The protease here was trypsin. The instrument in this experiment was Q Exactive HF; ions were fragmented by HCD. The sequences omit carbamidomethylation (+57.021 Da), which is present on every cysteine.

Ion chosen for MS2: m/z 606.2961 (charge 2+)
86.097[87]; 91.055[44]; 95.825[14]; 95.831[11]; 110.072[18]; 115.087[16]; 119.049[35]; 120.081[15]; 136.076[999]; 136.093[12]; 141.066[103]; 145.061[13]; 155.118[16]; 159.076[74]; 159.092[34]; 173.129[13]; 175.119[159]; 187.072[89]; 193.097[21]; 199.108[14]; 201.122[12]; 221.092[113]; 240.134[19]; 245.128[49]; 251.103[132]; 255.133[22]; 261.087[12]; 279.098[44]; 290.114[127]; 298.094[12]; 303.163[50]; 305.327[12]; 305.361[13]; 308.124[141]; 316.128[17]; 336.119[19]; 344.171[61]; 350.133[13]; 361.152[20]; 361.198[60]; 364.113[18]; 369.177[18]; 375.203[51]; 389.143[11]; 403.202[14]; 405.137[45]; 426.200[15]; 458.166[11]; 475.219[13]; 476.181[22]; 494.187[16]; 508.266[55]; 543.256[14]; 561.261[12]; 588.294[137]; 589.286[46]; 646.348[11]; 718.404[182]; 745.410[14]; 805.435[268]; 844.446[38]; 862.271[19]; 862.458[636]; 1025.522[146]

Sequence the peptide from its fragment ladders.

In neutral form, the 2+ precursor at m/z 606.2961 has a mass of 1210.578 Da.

With water plus a proton (19.018) as the starting point, the y ladder from the C-terminus reads:
y1 175.119: +156.101 = R
y2 361.198: +186.079 = W
y3 508.266: +147.068 = F
y5 718.404: +210.138 = a gap (could be L/I + P, in either order)
y6 805.435: +87.031 = S
y7 862.458: +57.023 = G
y8 1025.522: +163.064 = Y
Last y ion to whole peptide (MH+): 186.06 = a gap (could be W, or A + D, or E + G, in either order)

b-ion ladder, read starting at the N-terminus, from a single proton (1.007):
b? 187.072: +186.065 = a gap (could be W, or A + D, or E + G, in either order)
b? 350.133: +163.061 = Y
b? 494.187: +144.054 = a gap (could be G + S, in either order)

Together the steps give [186.065]YGS[210.138]FWR, with each open stretch written as its mass.

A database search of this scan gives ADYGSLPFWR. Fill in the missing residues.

The gap of 186.065 is AD, calculated 186.064.
The gap of 210.138 is LP, calculated 210.137.
Whole peptide: calculated 1210.577 Da, measured 1210.578.

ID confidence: very high, 99%
Ions assigned: 86.097 is Imm-L/I; 120.081 is Imm-F; 136.076 is Imm-Y; 145.061 is int. GS; 159.076 is a2; 159.092 is Imm-W; 173.129 is int. SL-CO; 175.119 is y1; 187.072 is b2; 193.097 is int. YG-CO; 201.122 is int. SL; 221.092 is int. YG; 245.128 is int. PF; 251.103 is int. DY-CO; 279.098 is int. DY; 290.114 is int. YGS-H2O; 308.124 is int. YGS; 336.119 is int. DYG; 344.171 is y2-NH3; 350.133 is b3; 361.198 is y2; 389.143 is b4-H2O; 476.181 is b5-H2O; 494.187 is b5; 508.266 is y3; 588.294 is y4-NH3; 718.404 is y5; 805.435 is y6; 844.446 is y7-H2O; 862.458 is y7; 1025.522 is y8